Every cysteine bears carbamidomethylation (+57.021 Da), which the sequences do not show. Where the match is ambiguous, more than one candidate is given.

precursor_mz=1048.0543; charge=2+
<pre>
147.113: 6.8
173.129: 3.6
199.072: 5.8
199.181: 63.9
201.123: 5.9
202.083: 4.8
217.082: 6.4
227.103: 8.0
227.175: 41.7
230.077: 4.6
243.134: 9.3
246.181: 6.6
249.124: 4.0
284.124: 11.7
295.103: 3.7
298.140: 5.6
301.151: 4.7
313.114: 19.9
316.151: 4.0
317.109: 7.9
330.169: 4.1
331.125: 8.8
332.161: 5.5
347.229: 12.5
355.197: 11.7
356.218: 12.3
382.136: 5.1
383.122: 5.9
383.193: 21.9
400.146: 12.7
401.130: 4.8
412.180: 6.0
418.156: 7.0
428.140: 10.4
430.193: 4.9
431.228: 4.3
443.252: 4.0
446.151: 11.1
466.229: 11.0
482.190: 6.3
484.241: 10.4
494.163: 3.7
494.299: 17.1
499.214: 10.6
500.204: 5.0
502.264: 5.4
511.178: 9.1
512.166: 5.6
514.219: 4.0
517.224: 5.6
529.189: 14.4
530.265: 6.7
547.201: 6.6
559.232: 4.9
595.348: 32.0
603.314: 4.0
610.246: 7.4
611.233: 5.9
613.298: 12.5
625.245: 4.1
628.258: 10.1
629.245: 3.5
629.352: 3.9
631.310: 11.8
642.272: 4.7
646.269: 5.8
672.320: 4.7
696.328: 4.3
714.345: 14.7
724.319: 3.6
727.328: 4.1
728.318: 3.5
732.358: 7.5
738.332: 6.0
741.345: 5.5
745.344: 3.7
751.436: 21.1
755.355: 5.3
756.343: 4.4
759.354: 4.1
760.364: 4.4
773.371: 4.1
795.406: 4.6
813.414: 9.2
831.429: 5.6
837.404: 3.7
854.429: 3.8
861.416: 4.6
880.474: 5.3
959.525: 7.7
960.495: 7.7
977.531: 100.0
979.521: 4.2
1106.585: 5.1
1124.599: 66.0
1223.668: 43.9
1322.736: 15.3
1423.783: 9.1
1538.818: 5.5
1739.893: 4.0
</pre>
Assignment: LIESNDTVVFPEGVTFTVK
Conf.: firm, 99%
Next best: none
PTMs: none
Formula: C96H151N21O31
Share of listed intensity explained: 67%
Bonds covered: 16 of 18
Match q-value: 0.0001
Species: Caenorhabditis elegans
Measured neutral mass: 2094.094 Da
Marked peaks:
147.113  y1
173.129  internal TV-CO
199.072  internal ES-H2O
199.181  a2
201.123  internal TV
202.083  internal SN
217.082  internal ES
227.103  internal PE
227.175  b2
230.077  internal ND
243.134  internal IE
246.181  y2
249.124  internal TF
284.124  internal PEG
298.140  internal DTV-H2O
313.114  internal ESN-H2O
316.151  internal DTV
317.109  internal SND
330.169  internal IES
331.125  internal ESN
347.229  y3
356.218  b3
383.193  internal PEGV
418.156  internal SNDT
430.193  internal NDTV
443.252  b4
446.151  internal ESND
484.241  internal PEGVT
494.299  y4
595.348  y5
631.310  internal PEGVTF
672.320  b6
751.436  y7
755.355  b7-H2O
756.343  b7-NH3
773.371  b7
854.429  b8-H2O
880.474  y8
959.525  y9-H2O
977.531  y9
1106.585  y10-H2O
1124.599  y10
1223.668  y11
1322.736  y12
1423.783  y13
1538.818  y14
1739.893  y16

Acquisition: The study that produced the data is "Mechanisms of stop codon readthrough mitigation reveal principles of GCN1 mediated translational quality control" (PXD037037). The study's record names Caenorhabditis elegans and Homo sapiens. The peptides come from proteins digested with trypsin. The fragmentation method was HCD, and the measurements were made on Q Exactive HF.